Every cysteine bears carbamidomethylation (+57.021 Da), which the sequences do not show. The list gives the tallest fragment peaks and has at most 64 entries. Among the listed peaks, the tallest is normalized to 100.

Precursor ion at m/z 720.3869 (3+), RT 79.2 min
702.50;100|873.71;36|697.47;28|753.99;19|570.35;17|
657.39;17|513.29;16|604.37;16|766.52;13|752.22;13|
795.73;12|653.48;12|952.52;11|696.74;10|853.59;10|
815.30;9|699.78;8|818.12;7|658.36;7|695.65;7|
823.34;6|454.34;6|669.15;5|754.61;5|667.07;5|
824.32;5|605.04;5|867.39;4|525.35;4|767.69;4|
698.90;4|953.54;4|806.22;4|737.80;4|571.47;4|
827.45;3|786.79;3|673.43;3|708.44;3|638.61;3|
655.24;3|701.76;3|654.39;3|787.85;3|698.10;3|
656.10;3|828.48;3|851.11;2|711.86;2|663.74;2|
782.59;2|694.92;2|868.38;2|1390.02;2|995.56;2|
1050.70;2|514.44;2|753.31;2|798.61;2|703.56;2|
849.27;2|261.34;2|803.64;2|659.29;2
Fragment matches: 513.29 is y5, 570.35 is y6 +G, 657.39 is y7 +S, 827.45 is y9 +GI, 604.37 is y13²⁺, 697.47 is y15²⁺ +GE, 753.99 is y16²⁺ +L, 818.12 is y18²⁺ +GA, 853.59 is y19²⁺ +A, 454.34 is b5, 525.35 is b6 +A, 653.48 is b8 +GA, 766.52 is b9 +L, 952.52 is b11 +GE, 667.07 is b15²⁺, 695.65 is b16²⁺ +G, 752.22 is b17²⁺ +I, 795.73 is b18²⁺ +S, 815.30 is b19-H2O²⁺, 514.44 is y5 isotope, 571.47 is y6 isotope, 654.39 is b8 isotope, 658.36 is y7 isotope, 767.69 is b9 isotope, 953.54 is b11 isotope
Hits: {"GLP(+15.99)GIAGALGEP(+15.99)GPLGISGPP(+15.99)GAR": "35%"}

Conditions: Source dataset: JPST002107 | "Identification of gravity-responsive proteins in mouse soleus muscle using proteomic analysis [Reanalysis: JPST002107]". Material from Mus musculus was analysed. Protein digestion was performed with trypsin. Acquired on LTQ Orbitrap Elite. Fragments were measured at unit resolution, so match them within 0.5 m/z.